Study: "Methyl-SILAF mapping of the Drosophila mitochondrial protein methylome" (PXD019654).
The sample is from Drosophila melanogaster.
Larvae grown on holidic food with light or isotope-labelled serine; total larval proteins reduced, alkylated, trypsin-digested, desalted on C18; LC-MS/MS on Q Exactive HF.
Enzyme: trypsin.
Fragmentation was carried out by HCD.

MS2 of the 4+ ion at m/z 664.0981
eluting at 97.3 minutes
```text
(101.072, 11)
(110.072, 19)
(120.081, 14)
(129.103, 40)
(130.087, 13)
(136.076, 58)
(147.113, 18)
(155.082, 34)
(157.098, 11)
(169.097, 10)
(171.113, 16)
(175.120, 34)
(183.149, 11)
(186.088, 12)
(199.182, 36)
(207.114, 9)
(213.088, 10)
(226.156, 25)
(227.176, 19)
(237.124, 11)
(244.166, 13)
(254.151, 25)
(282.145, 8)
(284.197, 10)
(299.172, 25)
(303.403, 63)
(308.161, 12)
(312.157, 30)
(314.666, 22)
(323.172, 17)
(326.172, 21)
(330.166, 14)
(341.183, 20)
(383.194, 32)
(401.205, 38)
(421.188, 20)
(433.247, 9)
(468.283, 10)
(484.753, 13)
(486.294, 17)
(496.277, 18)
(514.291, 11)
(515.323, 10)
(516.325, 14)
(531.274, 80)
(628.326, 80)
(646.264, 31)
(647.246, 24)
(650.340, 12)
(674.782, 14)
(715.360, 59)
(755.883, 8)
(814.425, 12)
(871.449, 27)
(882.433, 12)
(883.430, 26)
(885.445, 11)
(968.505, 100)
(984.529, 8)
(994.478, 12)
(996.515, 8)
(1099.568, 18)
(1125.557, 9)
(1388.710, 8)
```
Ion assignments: 175.12 (y1 +R); 531.27 (y5); 628.33 (y6 +P); 314.67 (y6++); 715.36 (y7 +S); 814.43 (y8 +V); 871.45 (y9 +G); 968.51 (y10 +P); 484.75 (y10++); 186.09 (b2 +QG); 299.17 (b3 +I); 282.15 (b3-NH3); 101.07 (a1); 254.15 (PGV internal); 341.18 (PGVS internal); 433.25 (GIYV internal); 136.08 (immonium Y)
Candidates, best first:
#1 QGIYVNTEGRPQQTLPGVSPPGMAR 90%
Modifications: none | Mass error: +7.2 ppm | Share of listed intensity explained: 41% | Bond coverage: 9 of 24 | Order taken from the database: Q1-G2, Y4-L15, P21-A24